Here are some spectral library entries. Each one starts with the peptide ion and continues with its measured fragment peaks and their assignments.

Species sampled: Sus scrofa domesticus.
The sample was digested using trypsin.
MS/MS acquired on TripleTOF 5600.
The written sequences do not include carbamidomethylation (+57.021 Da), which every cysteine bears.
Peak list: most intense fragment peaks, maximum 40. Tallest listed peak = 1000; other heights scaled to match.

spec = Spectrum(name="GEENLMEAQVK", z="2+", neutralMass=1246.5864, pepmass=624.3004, peakList=[(129.10,182),(157.10,141),(187.07,101,"b2"),(221.08,121),(227.07,121),(256.13,101),(355.20,138),(430.16,121,"b4"),(445.27,116,"y4"),(446.23,202),(458.21,108),(533.21,121),(559.32,310),(574.32,358,"y5"),(602.55,121),(608.31,101),(613.56,242),(615.82,101),(618.33,101),(620.06,202),(661.31,169),(688.36,455),(698.32,170),(705.36,710,"y6"),(713.67,118),(714.35,101),(717.37,121),(721.32,121),(769.35,340),(770.70,141),(818.44,219,"y7"),(932.49,319,"y8"),(962.41,278),(1061.48,122),(1061.55,140),(1225.62,179),(1238.58,199),(1247.09,1000),(1392.62,179),(1392.66,158)])
Certainty: 99%